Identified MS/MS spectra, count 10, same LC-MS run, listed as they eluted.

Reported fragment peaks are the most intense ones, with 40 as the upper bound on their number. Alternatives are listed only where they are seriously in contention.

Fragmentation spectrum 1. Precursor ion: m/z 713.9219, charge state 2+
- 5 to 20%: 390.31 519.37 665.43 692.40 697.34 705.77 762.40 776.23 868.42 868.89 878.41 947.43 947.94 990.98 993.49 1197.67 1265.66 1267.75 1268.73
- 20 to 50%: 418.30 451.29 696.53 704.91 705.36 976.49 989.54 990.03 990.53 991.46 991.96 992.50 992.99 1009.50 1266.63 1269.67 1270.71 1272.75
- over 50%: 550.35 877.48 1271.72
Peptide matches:
- [TMTpro]-LTNEDVK[TMTpro] | 0.98
Explained peaks:
a1 390.31
b1 418.30
y1 451.29
b2 519.37
y2 550.35
y3 665.43
prec-H2O(2+) 705.36
b4 762.40
b5 877.48
b5+i 878.41
b6 976.49
y6-NH3 992.50
y6 1009.50

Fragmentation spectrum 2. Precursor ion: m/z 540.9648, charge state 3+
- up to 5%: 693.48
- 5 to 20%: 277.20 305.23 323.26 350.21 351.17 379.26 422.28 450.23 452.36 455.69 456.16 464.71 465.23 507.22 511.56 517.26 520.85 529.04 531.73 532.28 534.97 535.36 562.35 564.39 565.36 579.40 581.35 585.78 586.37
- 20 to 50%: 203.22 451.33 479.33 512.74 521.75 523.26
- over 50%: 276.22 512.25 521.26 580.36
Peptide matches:
- [TMTpro]-M[Oxidation]VM[Oxidation]ETIEK[TMTpro] | 0.99
Explained peaks:
b2(2+) 276.22
y1 451.33
b5-H2O(2+) 455.69
b5(2+) 464.71
b6-H2O(2+) 512.25
b6(2+) 521.26
a2 523.26
prec-H2O(3+) 534.97
y2-H2O 562.35
y2 580.36
y2+i 581.35
b7(2+) or y7(2+) 585.78
y3 693.48

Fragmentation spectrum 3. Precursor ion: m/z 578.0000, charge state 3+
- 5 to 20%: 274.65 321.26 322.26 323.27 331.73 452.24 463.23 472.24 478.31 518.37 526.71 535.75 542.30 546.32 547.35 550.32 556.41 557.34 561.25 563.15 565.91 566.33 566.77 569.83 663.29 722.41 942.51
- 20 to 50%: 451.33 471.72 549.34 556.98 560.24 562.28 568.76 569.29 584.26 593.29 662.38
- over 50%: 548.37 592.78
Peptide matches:
- [TMTpro]-ASPPGDLQNPK[TMTpro] | 0.99
Explained peaks:
y2(2+) 274.65
y3(2+) 331.73
y1 451.33
b2 463.23
b7(2+) 471.72
b8-H2O(2+) 526.71
b8(2+) 535.75
b3-H2O 542.30
y2 548.37
y2+i 549.34
b3 560.24
b3+i 561.25
b9(2+) 592.78
y3 662.38
y3+i 663.29
b7 942.51

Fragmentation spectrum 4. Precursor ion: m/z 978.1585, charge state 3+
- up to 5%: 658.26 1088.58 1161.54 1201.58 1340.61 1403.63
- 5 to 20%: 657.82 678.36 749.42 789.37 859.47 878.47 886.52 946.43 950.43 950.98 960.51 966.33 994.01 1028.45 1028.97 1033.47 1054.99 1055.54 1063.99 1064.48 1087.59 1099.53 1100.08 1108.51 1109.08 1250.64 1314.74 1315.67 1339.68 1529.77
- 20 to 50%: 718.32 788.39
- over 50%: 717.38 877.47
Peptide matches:
- [TMTpro]-GGTSAAQPLNLSQNQQSSAAPTSQER | 0.99
Explained peaks:
b5 678.36
y6 717.38
y6+i 718.32
b6 749.42
y7 788.39
y7+i 789.37
y8 859.47
b7 877.47
b7+i 878.47
b15(2+) 886.52
y9 946.43
b16(2+) 950.43
b17(2+) 994.01
y19(2+) or b18-H2O(2+) 1028.45
y10 1033.47
b19-H2O(2+) 1063.99
b9 1087.59
b9+i 1088.58
b20-H2O(2+) 1099.53
b20(2+) 1108.51
y11 1161.54
b10 1201.58
b11 1314.74
b11+i 1315.67
y13 1403.63
b13 1529.77

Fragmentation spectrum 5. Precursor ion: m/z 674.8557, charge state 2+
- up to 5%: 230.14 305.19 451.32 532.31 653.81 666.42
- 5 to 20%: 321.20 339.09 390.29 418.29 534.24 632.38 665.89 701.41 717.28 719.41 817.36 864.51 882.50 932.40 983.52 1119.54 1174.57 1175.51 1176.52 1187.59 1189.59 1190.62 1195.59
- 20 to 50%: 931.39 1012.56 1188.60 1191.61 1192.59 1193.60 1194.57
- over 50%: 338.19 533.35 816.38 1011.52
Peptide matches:
- [TMTpro]-IDVSYEYR | 0.99
Explained peaks:
y2-NH3 321.20
y2 338.19
a1 390.29
b1 418.29
b2 533.35
b2+i 534.24
b3 632.38
prec-H2O(2+) 665.89
b4-H2O 701.41
y5 717.28
b4 719.41
y6 816.38
y6+i 817.36
b5-H2O 864.51
b5 882.50
y7 931.39
y7+i 932.40
a6 983.52
b6 1011.52
b6+i 1012.56
b7 1174.57
b7+i 1175.51

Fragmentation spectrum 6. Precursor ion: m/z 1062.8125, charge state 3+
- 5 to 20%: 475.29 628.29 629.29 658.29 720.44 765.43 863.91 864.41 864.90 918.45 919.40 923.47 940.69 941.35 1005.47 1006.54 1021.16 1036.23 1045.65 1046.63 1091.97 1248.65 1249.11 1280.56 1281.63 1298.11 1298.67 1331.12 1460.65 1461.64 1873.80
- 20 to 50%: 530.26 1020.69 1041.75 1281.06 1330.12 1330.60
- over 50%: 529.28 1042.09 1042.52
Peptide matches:
- [TMTpro]-M[Oxidation]M[Oxidation]YGVSPWGDSPIDFEDSAHVPC[Carbamidomethyl]PR | 0.90
Explained peaks:
y4 529.28
y4+i 530.26
y5 628.29
y5+i 629.29
y6 765.43
y15(2+) 863.91
b5 918.45
b5+i 919.40
y8 923.47
b6 1005.47
y18(2+) 1042.52
y19(2+) 1091.97
b20(2+) 1280.56
b10 1460.65
b10+i 1461.64

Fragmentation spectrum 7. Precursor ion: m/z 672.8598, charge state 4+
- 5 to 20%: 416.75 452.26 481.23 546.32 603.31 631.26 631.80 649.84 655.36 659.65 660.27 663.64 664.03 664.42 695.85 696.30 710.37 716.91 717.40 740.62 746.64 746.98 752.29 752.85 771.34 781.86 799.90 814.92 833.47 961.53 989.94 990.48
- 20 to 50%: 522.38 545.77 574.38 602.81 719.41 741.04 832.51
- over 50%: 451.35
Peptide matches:
- [TMTpro]-TLEALEEGGGELNDFVSTAK[TMTpro] | 0.90
Explained peaks:
y1 451.35
y1+i 452.26
y2 522.38
b10(2+) 631.80
y9(2+) 649.84
b11(2+) 695.85
y4 710.37
b4 719.41
b12(2+) 752.85
y12(2+) 771.34
y13(2+) 799.90
b5 832.51
b5+i 833.47
b6 961.53
b16(2+) 990.48

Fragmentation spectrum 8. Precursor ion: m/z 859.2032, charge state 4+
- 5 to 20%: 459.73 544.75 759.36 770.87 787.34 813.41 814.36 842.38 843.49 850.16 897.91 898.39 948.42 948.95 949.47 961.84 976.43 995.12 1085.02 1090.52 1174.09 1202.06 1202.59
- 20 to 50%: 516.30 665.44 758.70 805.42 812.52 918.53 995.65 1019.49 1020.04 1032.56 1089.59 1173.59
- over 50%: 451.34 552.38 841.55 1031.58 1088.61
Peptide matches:
- [TMTpro]-GEGEQLLGPPNPEGDNPESITSVFITK[TMTpro] | 0.90
Explained peaks:
y1 451.34
y2 552.38
y3 665.44
b5-H2O 787.34
b5 805.42
y4 812.52
y4+i 813.41
b15(2+) 897.91
b6 918.53
y16(2+) 1019.49
b7 1031.58
b7+i 1032.56
b8 1088.61
b8+i 1089.59
y19(2+) 1173.59
y20(2+) 1202.06

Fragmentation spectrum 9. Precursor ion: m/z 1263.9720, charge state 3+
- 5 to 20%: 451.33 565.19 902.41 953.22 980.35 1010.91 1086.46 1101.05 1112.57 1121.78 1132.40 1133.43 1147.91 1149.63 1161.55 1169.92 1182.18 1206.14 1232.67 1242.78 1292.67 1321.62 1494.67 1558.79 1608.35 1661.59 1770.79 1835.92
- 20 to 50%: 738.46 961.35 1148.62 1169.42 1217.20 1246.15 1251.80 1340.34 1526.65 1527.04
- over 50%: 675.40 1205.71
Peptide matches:
- [TMTpro]-EQLPPM[Oxidation]SEDFLLDALSEDFSGPQNASSLK[TMTpro] | 0.90
Explained peaks:
y1 451.33
b3 675.40
y4 738.46
b15(2+) 1010.91
b7-NH3 1086.46
y8 1148.62
y8+i 1149.63
y9 1205.71
b8 1232.67
y10 1292.67
b21(2+) 1321.62
b10 1494.67
b25(2+) 1527.04
b28-H2O(2+) 1661.59
y14 1770.79
b13 1835.92

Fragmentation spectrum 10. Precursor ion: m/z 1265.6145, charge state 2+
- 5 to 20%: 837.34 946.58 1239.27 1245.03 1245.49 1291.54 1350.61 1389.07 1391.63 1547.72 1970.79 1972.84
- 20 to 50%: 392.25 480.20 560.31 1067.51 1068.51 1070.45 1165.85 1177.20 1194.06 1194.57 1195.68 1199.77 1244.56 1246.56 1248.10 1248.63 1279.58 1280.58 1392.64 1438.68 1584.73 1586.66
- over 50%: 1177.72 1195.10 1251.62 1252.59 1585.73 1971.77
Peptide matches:
- [TMTpro]-SPAPSSDFADAITELEDAFSR | 0.90
Explained peaks:
b1 392.25
y4 480.20
b3 560.31
y7 837.34
b7 946.58
y9 1067.51
y9+i 1068.51
y20(2+) 1070.45
y11 1251.62
y11+i 1252.59
b10 1279.58
b11 1350.61
b13-NH3 1547.72
y14 1584.73
y18 1970.79

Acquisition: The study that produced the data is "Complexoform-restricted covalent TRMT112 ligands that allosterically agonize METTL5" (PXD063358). Taxonomy: Homo sapiens. Chemical proteomic (activity-based protein profiling) study of bicyclopyrrolidine acrylamide stereoprobes to find proteins they engage stereoselectively in human cancer cells, leading to a TRMT112 ligand that acts only in the METTL5 complex. These runs are fractions of one TMT multiplex from protein-directed ABPP in Ramos cells pretreated with non-alkyne competitors or DMSO and then with stereomatched alkyne probes. Digestion of the proteins employed trypsin. The data were collected using CID fragmentation. Expect fragment mass errors of up to 0.5 m/z.